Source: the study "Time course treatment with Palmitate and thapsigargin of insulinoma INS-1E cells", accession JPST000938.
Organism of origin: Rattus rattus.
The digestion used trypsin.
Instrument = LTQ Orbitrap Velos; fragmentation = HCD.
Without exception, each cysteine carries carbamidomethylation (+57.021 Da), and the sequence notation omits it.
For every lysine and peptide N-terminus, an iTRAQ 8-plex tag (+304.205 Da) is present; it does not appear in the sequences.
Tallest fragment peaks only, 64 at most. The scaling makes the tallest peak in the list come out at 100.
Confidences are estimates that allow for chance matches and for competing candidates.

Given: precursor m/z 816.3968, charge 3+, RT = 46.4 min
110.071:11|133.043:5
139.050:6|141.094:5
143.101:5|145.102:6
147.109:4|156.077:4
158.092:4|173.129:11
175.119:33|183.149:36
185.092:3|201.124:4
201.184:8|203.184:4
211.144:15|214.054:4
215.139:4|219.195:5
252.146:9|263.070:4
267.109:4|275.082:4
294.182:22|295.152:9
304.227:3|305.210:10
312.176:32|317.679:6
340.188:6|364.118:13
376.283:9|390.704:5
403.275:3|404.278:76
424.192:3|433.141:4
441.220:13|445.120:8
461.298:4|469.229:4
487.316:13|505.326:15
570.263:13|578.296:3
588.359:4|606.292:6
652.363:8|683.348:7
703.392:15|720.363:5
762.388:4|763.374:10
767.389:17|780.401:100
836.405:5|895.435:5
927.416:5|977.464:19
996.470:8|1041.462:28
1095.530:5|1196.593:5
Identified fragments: 175.119 is y1 | 312.176 is y2 | 441.220 is y3 | 570.263 is y4 | 683.348 is y5 | 780.401 is y6 | 390.704 is y6²⁺ | 895.435 is y7 | 996.470 is y8 | 1095.530 is y9 | 1196.593 is y10 | 404.278 is b1 | 505.326 is b2 | 652.363 is b3 | 767.389 is b4 | 927.416 is b5 | 1041.462 is b6 | 158.092 is y1-NH3 | 295.152 is y2-NH3 | 424.192 is y3-NH3 | 762.388 is y6-H2O | 763.374 is y6-NH3 | 487.316 is b2-H2O | 588.359 is b3-CH4SO | 703.392 is b4-CH4SO | 977.464 is b6-CH4SO | 376.283 is a1 | 173.129 is internal TV-CO | 183.149 is internal PL-CO | 201.124 is internal TV | 211.144 is internal PL | 215.139 is internal LT | 263.070 is internal M[Oxidation]D | 267.109 is internal EH | 275.082 is internal CN | 340.188 is internal PIE | 364.118 is internal TM[Oxidation]D | 469.229 is internal PIEE | 606.292 is internal PIEEH | 110.071 is imm H | 133.043 is imm C(cam) | 305.210 is intact tag
Rank 1: VTM[Oxidation]DCNPLTVTDPIEEHR
Estimated confidence: confident, 99%
Formula: C95[13C]7H167N28[15N]O36S2
Monoisotopic mass: 2446.1775 Da
Mass error: -3.7 ppm
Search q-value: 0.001
Protein: Kinesin-like protein KIF2C (Kif2c, Q62909)
Residues: 187-204
Precursor neutral mass: 2446.169 Da
Order not fixed by the main ion series: P7-L8